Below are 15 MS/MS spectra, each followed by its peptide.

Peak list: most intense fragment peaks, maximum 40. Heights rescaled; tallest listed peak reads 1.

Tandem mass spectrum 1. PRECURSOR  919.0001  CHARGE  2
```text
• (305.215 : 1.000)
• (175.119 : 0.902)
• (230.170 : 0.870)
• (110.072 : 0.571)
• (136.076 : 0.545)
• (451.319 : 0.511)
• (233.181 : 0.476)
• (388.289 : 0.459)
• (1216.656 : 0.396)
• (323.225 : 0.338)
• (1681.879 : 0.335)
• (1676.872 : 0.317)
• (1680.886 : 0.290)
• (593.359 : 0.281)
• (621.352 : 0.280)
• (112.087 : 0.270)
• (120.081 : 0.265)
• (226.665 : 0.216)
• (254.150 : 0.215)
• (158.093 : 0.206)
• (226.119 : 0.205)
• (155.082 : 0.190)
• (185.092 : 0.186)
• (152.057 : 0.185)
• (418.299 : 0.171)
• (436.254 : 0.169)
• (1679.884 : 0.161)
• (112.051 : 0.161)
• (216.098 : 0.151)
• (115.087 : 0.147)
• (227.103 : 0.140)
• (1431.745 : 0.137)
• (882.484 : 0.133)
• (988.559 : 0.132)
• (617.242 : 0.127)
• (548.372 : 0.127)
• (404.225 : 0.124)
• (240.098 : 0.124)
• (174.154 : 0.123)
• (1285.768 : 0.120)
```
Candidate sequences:
  (tmtpro)-TSQPMAPGVFLTQR: 0.90
Peak assignments: Imm-R-NH3 (112.09); Imm-F (120.08); y1-NH3 (158.09); y1 (175.12); internal-APG (226.12); internal-PGV (254.15); tag ion (305.22); y3 (404.23); a3 (593.36); b3 (621.35); y9 (988.56); y11 (1216.66); y13 (1431.75)

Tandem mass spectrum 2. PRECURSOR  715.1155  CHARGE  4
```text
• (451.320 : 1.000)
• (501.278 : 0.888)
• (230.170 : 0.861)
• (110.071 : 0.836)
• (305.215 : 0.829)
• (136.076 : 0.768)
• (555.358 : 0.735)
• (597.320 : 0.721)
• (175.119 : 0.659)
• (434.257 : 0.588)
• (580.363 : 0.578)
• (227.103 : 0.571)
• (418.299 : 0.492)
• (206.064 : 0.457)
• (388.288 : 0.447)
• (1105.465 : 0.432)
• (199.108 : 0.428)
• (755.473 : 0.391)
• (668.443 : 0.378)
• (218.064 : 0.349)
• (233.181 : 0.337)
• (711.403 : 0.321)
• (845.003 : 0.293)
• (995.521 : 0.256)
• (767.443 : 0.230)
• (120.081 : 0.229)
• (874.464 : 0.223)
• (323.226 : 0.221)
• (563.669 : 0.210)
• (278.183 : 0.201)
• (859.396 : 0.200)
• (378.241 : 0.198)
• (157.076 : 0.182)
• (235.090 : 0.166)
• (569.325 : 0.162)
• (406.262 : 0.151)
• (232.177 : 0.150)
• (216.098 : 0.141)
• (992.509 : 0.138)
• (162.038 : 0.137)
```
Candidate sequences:
  (tmtpro)-LHISPSNM(ox)TNQNTNEYLEK(tmtpro): 0.90
Peak assignments: Imm-H (110.07); Imm-Y (136.08); b2++ (278.18); tag ion (305.22); b4++ (378.24); b1 (418.30); y1 (451.32); b2 (555.36); y2 (580.36); b3 (668.44); b4 (755.47)

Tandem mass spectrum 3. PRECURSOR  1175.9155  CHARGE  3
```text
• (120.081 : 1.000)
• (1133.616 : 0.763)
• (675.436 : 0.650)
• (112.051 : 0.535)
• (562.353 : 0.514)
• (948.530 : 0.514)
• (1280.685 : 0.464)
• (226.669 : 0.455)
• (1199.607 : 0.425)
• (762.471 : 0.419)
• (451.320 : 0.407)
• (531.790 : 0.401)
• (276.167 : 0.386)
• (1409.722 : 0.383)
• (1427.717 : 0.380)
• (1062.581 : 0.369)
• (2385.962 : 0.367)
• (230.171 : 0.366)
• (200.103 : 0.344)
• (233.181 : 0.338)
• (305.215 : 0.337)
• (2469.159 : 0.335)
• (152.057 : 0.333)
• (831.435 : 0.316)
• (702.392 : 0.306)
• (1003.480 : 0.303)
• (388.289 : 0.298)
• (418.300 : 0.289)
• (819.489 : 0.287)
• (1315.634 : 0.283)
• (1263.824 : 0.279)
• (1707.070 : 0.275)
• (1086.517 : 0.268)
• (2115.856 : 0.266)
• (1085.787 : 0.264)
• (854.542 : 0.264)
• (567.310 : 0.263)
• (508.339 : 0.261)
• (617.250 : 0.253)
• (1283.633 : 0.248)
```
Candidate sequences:
  (tmtpro)-GLSISGEGGAFEQQAAGAVLDLM(ox)GDEAQNLTR: 0.90
Peak assignments: Imm-F (120.08); internal-QA (200.10); y2 (276.17); tag ion (305.22); b3 (562.35); b4 (675.44); y6 (702.39); b5 (762.47); b6 (819.49); y7 (831.44); b7 (948.53); y9 (1003.48); b9 (1062.58); y10-CH4SO (1086.52); b10 (1133.62); y11-CH4SO (1199.61); b11 (1280.69); b12 (1409.72); y13-CH4SO (1427.72)

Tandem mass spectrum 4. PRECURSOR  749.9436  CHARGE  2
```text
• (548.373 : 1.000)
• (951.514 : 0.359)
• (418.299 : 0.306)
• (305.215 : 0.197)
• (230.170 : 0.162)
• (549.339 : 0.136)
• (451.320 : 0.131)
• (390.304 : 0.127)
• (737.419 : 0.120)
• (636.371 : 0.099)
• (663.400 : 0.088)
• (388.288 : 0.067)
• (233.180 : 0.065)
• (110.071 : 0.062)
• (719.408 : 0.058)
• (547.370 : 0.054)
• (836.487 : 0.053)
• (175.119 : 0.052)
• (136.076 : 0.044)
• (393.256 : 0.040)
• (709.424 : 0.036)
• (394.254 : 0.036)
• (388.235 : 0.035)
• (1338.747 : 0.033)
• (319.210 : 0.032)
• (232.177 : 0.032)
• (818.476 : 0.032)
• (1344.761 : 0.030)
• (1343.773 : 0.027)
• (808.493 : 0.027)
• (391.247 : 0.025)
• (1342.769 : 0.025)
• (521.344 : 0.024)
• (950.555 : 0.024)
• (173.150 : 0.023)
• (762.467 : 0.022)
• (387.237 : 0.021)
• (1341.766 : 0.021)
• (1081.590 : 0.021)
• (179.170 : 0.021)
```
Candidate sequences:
  (tmtpro)-LMSTVDPK(tmtpro): 0.99
Peak assignments: tag ion (305.22); a1 (390.30); b1 (418.30); y1 (451.32); a2 (521.34); y2 (548.37); b2 (549.34); b3 (636.37); y3 (663.40); a4 (709.42); b4-H2O (719.41); b4 (737.42); y4 (762.47); a5 (808.49); b5-H2O (818.48); b5 (836.49); y6 (950.56); b6 (951.51); y7 (1081.59)

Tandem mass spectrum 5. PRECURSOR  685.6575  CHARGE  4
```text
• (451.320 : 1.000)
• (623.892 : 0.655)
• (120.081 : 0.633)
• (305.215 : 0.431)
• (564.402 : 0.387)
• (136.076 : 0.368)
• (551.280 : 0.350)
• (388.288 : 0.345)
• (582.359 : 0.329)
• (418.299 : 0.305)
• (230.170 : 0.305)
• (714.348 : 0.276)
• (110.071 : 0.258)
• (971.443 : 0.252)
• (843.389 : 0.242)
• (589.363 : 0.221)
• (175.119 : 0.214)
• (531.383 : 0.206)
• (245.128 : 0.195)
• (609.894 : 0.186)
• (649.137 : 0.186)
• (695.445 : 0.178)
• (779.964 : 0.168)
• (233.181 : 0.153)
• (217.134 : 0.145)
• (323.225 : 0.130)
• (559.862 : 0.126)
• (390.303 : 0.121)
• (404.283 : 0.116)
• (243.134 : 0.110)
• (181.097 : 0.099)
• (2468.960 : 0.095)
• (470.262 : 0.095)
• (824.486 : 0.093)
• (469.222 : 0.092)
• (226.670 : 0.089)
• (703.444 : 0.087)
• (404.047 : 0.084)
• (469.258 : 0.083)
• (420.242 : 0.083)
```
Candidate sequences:
  (tmtpro)-LGNPK(tmtpro)QPTNPFLEMIK(tmtpro): 0.99
Peak assignments: Imm-F (120.08); internal-PF-CO (217.13); internal-LE (243.13); internal-PF (245.13); tag ion (305.22); a1 (390.30); b1 (418.30); y1 (451.32); b5++ (559.86); y2 (564.40); b3 (589.36); b6++ (623.89); y3 (695.45); b9++ (779.96); y4 (824.49)

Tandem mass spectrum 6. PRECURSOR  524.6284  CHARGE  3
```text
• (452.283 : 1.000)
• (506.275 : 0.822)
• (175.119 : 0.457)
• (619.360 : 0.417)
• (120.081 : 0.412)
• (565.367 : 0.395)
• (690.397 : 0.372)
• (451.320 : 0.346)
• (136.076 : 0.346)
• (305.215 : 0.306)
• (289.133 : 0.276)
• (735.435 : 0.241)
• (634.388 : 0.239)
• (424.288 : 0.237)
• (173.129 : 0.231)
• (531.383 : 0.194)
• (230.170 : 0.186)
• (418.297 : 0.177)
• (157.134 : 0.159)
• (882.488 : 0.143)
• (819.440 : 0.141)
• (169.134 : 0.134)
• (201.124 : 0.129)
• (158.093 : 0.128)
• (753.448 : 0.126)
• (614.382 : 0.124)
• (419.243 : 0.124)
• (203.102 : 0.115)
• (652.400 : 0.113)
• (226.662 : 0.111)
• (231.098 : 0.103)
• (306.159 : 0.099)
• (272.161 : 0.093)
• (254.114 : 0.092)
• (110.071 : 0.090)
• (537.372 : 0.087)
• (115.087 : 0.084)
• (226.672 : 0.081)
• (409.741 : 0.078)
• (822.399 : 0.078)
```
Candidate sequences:
  (tmtpro)-FLSTEAISIMR: 0.99
Peak assignments: Imm-F (120.08); y1-NH3 (158.09); internal-LS-CO (173.13); y1 (175.12); internal-LS (201.12); internal-TE-CO (203.10); internal-TE (231.10); internal-AIS (272.16); y2-NH3 (289.13); tag ion (305.22); y2 (306.16); y3 (419.24); a1 (424.29); b1 (452.28); y4 (506.28); a2 (537.37); b2 (565.37); y5 (619.36); b3-H2O (634.39); b3 (652.40); y6 (690.40); b4-H2O (735.44); b4 (753.45); y7 (819.44); b5 (882.49)

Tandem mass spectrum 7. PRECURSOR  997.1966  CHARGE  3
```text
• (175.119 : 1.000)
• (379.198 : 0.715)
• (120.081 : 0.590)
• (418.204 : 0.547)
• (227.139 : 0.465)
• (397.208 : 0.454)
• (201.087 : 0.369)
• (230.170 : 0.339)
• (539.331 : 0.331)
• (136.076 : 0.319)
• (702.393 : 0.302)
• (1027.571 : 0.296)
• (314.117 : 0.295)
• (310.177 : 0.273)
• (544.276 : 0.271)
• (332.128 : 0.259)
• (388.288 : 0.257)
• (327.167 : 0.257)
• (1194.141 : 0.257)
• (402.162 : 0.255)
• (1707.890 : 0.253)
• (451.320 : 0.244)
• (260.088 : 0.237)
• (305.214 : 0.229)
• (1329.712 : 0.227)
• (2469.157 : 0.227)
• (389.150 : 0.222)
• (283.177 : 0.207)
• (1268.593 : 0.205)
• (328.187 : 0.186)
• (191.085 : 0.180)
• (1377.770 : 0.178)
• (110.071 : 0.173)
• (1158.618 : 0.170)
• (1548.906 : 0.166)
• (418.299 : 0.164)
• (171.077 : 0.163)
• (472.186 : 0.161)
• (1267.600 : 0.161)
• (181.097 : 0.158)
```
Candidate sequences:
  (ac)-ASMGTLAFDEYGRPFLIIK(tmtpro)DQDR: 0.90
Peak assignments: Imm-F (120.08); Imm-Y (136.08); y1 (175.12); b2 (201.09); tag ion (305.21); b3-H2O (314.12); b3 (332.13); b4 (389.15); y3 (418.20); b5-H2O (472.19); y14++ (1027.57); y16++ (1158.62); y17++ (1194.14); y20++ (1329.71); y10 (1548.91)

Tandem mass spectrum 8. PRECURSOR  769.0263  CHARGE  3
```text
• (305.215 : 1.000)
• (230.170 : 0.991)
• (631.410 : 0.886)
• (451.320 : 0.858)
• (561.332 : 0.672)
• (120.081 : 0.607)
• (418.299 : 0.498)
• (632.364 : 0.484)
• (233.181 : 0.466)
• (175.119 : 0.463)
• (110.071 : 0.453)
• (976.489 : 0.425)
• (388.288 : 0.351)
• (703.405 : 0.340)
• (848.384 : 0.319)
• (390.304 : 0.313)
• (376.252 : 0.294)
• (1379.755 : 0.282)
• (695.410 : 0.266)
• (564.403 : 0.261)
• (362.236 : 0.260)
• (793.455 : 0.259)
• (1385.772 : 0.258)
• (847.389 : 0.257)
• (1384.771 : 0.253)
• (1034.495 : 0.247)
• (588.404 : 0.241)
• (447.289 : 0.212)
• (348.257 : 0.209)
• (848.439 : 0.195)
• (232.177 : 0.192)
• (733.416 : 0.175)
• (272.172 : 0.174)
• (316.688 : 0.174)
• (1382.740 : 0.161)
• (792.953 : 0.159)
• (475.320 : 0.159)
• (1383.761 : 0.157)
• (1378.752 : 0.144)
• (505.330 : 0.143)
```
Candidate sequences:
  (tmtpro)-AANAAENDFSVSQAEM(ox)SSR: 0.90
Peak assignments: Imm-F (120.08); y1 (175.12); tag ion (305.22); a1 (348.26); b1 (376.25); b2 (447.29); b3 (561.33); b4 (632.36); b5 (703.41); y8-CH4SO (847.39)

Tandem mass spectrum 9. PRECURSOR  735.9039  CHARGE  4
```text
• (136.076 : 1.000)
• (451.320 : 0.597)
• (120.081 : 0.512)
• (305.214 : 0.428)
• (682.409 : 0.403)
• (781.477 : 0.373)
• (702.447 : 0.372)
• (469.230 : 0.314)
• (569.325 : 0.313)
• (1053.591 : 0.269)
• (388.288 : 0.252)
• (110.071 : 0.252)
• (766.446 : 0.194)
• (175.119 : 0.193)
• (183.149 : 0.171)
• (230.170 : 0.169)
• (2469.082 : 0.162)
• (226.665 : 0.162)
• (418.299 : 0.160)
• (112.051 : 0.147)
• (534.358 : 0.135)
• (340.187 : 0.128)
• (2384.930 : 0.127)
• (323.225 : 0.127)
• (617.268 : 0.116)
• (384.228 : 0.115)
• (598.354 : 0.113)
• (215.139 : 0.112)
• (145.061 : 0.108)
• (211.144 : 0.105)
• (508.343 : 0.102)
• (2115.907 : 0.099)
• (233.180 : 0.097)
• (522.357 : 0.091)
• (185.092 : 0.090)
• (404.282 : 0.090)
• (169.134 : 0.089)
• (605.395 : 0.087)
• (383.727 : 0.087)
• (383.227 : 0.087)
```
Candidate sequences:
  (tmtpro)-TYLVSGQPLEEIITYYPAM(ox)K(tmtpro): 0.90
Peak assignments: Imm-Y (136.08); tag ion (305.21); internal-PLE (340.19); y4++ (383.73); y1 (451.32); internal-PLEE (469.23); y2-CH4SO (534.36); b2 (569.33); y2 (598.35); y3-CH4SO (605.40); b3 (682.41); y4-CH4SO (702.45); y4 (766.45); b4 (781.48); b7 (1053.59)

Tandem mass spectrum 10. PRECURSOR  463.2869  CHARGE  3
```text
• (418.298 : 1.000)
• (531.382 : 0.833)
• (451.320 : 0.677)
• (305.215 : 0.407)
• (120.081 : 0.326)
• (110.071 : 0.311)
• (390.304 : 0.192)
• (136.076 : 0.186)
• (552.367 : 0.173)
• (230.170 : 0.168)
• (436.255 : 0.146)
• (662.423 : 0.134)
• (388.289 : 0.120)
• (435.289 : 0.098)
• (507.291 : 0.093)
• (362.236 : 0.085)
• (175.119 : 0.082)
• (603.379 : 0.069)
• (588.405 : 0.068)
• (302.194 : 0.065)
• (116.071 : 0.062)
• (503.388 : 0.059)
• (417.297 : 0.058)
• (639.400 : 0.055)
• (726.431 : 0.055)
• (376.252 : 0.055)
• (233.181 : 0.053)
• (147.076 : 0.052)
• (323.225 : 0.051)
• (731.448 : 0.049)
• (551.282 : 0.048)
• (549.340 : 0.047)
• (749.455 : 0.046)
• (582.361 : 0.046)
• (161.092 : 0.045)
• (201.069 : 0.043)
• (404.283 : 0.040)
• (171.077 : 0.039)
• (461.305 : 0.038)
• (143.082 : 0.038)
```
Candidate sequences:
  (tmtpro)-LLMSSTK(tmtpro): 0.99
Peak assignments: tag ion (305.22); a1 (390.30); b1 (418.30); y1 (451.32); a2 (503.39); b2 (531.38); y2 (552.37); y3 (639.40); b3 (662.42); y4 (726.43); b4-H2O (731.45); b4 (749.46)

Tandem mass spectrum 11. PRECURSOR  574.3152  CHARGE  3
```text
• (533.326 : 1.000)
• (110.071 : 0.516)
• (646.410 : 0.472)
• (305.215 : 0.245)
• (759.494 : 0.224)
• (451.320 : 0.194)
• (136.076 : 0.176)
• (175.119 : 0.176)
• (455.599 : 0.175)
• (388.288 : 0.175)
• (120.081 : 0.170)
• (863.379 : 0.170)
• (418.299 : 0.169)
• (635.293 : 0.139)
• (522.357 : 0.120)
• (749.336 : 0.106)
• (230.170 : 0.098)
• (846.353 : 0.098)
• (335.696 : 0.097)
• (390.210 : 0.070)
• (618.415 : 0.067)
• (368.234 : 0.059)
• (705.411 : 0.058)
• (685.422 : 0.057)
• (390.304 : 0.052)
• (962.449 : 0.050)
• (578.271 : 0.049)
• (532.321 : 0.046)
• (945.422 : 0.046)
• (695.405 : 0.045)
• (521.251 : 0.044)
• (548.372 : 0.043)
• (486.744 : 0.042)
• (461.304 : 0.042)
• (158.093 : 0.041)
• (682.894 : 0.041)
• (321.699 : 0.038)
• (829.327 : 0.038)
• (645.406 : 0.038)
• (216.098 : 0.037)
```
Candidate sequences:
  (tmtpro)-IDILVNNGGMSQR: 0.99
Peak assignments: y1-NH3 (158.09); y1 (175.12); internal-SQ (216.10); tag ion (305.22); y3 (390.21); a1 (390.30); b1 (418.30); y4 (521.25); b2 (533.33); y5 (578.27); a3 (618.42); y6 (635.29); b3 (646.41); y7 (749.34); b4 (759.49); y8-NH3 (846.35); y8 (863.38); y9-NH3 (945.42); y9 (962.45)

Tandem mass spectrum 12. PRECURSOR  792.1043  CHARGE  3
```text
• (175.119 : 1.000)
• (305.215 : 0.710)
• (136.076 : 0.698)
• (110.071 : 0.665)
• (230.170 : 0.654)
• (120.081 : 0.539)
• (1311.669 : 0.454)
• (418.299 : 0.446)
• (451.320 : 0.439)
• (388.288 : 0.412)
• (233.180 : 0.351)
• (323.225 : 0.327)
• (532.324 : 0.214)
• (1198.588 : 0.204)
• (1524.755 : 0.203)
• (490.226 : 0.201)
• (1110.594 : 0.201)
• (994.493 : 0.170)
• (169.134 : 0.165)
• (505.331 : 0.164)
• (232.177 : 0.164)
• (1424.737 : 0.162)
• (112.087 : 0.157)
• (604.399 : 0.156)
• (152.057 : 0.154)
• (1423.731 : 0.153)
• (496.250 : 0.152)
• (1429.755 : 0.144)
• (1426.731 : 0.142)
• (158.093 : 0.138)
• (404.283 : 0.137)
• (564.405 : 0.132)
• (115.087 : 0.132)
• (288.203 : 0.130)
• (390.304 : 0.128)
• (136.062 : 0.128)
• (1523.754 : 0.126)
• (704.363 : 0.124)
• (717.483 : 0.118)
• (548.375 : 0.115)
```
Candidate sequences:
  (tmtpro)-K(tmtpro)NPDLGFSDYAAAQLR: 0.90
Peak assignments: Imm-R-NH3 (112.09); Imm-F (120.08); Imm-Y (136.08); y1-NH3 (158.09); y1 (175.12); y2 (288.20); tag ion (305.22); b4++ (532.32); y9 (994.49); y11 (1198.59); y12 (1311.67); y14 (1523.75); y14 isotope (1524.76)

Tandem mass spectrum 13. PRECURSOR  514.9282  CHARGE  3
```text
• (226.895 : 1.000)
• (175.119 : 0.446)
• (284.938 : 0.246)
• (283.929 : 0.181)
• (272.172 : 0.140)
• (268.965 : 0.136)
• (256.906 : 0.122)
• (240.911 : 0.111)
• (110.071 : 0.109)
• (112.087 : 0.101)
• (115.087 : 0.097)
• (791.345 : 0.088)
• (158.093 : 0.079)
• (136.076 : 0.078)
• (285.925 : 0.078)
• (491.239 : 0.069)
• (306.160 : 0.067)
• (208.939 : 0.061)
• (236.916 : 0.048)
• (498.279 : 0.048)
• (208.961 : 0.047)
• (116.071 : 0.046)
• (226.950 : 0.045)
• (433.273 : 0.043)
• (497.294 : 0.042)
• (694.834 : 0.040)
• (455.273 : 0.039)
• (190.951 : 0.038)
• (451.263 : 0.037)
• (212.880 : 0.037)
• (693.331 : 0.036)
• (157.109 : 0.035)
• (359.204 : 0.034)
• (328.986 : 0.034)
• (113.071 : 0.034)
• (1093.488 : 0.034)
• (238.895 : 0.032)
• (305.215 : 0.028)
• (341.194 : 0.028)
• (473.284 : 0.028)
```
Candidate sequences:
  (tmtpro)-QYRGNEGQMR: 0.99
Peak assignments: Imm-R-NH3 (112.09); Imm-Y (136.08); y1-H2O (157.11); y1-NH3 (158.09); y1 (175.12); tag ion (305.22); y2 (306.16); b1 (433.27); y4 (491.24); y7 (791.35); y9-NH3 (1093.49)

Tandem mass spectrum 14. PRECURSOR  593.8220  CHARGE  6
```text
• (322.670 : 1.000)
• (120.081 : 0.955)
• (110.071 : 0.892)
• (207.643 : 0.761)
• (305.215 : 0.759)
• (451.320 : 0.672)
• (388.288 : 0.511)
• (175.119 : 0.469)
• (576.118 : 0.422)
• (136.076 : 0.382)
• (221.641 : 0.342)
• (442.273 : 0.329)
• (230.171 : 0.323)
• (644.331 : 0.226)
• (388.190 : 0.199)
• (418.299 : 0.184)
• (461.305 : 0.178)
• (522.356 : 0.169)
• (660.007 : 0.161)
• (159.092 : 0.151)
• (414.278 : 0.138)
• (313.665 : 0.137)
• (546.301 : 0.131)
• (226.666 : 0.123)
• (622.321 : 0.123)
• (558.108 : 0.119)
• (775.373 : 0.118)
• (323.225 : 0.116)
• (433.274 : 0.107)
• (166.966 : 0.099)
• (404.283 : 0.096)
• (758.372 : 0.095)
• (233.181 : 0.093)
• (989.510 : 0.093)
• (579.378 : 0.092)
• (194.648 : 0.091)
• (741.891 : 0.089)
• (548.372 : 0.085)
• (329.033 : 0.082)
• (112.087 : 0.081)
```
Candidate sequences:
  (tmtpro)-HSDMFLLK(tmtpro)PEDGREDK(tmtpro)WVWTR: 0.90
Peak assignments: Imm-H (110.07); Imm-R-NH3 (112.09); Imm-F (120.08); Imm-W (159.09); y1 (175.12); b1++ (221.64); tag ion (305.22); b3-H2O++ (313.67); b3++ (322.67); b4++ (388.19); a1 (414.28); b1 (442.27); y10+++ (546.30); b3 (644.33); y13+++ (660.01); b4 (775.37); y13++ (989.51)

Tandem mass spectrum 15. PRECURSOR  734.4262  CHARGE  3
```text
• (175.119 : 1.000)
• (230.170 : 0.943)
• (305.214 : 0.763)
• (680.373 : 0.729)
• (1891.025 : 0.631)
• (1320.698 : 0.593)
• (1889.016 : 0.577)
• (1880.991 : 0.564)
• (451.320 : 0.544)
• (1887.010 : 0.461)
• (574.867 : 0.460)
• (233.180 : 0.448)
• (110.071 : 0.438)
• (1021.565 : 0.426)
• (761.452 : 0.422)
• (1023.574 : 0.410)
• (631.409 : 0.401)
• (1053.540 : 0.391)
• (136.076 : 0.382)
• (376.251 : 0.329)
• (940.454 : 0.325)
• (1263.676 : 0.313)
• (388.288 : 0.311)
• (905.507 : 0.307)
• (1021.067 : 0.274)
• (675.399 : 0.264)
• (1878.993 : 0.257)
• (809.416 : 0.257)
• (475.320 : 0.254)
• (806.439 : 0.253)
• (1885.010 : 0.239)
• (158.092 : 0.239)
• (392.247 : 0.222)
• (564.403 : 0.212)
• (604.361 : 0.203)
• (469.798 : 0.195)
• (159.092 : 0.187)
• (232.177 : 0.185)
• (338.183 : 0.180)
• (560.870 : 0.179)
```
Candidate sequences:
  (tmtpro)-SGK(tmtpro)GPILMELQTYR: 0.99
Peak assignments: Imm-Y (136.08); y1-NH3 (158.09); y1 (175.12); tag ion (305.21); y2 (338.18); b1 (392.25); b4++ (469.80); b6++ (574.87); b7++ (631.41); y5 (680.37); b9++ (761.45); y6 (809.42); y13++ (905.51); y7 (940.45); y8 (1053.54); y10 (1263.68); y11 (1320.70)

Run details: Sample: Homo sapiens. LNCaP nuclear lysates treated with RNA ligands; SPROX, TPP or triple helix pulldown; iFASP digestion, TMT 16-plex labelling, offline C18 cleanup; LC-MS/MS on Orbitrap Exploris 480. Sample details: strain: LNCaP; material: nuclear lysate. Digestion was done with trypsin. MS/MS on Orbitrap Exploris 480, fragmentation by HCD.